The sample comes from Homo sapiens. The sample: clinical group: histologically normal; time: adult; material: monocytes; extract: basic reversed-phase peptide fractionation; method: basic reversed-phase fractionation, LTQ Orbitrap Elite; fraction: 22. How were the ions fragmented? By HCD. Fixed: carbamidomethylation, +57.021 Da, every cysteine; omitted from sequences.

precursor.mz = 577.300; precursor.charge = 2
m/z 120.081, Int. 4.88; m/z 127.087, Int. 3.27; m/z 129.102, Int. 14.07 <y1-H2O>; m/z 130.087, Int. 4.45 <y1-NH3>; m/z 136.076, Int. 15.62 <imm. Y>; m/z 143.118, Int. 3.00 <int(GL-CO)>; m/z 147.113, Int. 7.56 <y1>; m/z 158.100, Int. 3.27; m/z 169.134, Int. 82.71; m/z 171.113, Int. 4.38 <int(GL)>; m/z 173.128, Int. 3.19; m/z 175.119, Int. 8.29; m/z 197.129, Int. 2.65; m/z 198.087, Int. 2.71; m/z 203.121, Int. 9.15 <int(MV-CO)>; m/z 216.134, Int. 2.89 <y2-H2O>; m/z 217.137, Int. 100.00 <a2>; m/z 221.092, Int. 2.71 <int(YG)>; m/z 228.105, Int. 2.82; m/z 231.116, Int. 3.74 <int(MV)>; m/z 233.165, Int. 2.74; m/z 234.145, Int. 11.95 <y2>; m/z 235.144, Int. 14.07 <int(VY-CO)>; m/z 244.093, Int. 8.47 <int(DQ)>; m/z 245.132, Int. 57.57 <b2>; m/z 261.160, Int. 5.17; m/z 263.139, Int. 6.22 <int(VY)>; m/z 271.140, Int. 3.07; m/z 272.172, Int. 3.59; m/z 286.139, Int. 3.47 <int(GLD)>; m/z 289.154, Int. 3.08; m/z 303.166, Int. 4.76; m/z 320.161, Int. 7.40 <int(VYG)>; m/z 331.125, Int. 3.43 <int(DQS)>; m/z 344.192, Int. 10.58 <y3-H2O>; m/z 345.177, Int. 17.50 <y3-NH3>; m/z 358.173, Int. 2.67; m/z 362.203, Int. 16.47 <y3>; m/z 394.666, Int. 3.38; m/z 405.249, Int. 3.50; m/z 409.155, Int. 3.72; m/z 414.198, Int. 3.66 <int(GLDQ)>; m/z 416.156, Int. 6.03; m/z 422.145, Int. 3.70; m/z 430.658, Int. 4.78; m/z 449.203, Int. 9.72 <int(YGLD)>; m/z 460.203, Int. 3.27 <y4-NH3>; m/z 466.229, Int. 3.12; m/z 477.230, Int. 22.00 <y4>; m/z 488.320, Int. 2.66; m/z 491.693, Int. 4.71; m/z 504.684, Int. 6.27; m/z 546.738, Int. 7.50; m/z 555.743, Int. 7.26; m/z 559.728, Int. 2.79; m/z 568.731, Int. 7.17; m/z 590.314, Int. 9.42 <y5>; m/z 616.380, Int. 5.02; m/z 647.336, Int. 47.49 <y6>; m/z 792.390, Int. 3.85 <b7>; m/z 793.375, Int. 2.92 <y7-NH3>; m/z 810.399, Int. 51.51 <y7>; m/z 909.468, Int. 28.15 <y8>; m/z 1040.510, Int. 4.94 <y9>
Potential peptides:
#1 LMVYGLDQSK, secure, 99%
PTMs: none
Elemental formula: C51H84N12O16S
Calculated mass: 1152.5849 Da
Explained intensity: 71%
Cleavages seen: 9 of 9
Protein's organism: Homo sapiens
Observed mass: 1152.585 Da
Residues whose order the peaks leave open: none